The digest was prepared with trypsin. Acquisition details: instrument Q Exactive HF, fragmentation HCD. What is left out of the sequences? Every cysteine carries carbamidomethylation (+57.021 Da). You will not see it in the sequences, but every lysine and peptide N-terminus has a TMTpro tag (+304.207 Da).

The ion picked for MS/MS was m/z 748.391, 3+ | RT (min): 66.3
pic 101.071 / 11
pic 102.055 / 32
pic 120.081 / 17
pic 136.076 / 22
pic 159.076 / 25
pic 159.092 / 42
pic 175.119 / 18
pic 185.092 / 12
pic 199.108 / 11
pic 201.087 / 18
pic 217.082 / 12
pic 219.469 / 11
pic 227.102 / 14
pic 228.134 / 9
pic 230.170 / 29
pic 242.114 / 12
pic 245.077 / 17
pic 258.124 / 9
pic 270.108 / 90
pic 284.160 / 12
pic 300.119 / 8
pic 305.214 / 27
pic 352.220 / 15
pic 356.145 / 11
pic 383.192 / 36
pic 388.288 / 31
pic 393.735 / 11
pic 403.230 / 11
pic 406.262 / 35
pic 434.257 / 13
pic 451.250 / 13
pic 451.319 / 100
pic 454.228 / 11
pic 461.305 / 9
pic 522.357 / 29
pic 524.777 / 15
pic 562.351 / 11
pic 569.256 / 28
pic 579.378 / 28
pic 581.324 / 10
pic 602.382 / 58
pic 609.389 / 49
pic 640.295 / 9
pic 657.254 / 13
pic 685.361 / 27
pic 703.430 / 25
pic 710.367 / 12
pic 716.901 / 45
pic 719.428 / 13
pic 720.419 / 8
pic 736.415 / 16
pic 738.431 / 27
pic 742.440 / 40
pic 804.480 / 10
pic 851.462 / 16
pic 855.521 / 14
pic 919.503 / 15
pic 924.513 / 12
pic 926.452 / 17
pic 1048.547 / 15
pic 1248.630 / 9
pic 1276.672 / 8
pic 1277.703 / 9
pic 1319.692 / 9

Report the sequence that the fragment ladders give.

Given a precursor m/z of 748.391 and a charge of 3+, the neutral mass equals 2242.151 Da.

y series, reading in from the C-terminus, initial value water plus a proton (19.018):
y1 451.319: +432.301 = K(+304.21)
y2 522.357: +71.038 = A
y3 609.389: +87.032 = S
y4 738.431: +129.042 = E
y5 924.513: +186.082 = W
The gap from the last y ion to the whole peptide (MH+) is 1318.65, which corresponds to an unresolved gap

b ions read from the N-terminal end; the starting point is a proton (1.007):
b1 406.262: +405.255 = T with the terminal +304.21
b3 602.382: +196.120 = perhaps P + V (order unknown)
b4 703.430: +101.048 = T
b5 804.480: +101.050 = T
b6 919.503: +115.023 = D
b7 1048.547: +129.044 = E
b9 1248.630: +200.083 = perhaps A + E (order unknown)

Given the precursor mass, the b ion at 1248.630 and the y ion at 924.513 break bonds that are 71.02 apart: A

Reading, N- to C-terminus: T(196.120 Da)TTDE(200.083 Da)AWESAK (unresolved stretches are given as masses).

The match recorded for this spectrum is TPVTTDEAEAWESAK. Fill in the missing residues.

- PV: calculated 196.121, observed 196.120
- AE: calculated 200.080, observed 200.083
The peptide's calculated mass is 2242.161 Da.

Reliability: 99%
Fragment ions: 451.319 = y1; 602.382 = b3; 609.389 = y3; 159.092 = imm(W); 406.262 = b1; 102.055 = imm(E); 522.357 = y2; 305.214 = cleaved tag; 738.431 = y4; 703.430 = b4; 1048.547 = b7; 919.503 = b6; 924.513 = y5; 804.480 = b5; 1248.630 = b9; 720.419 = y4-H2O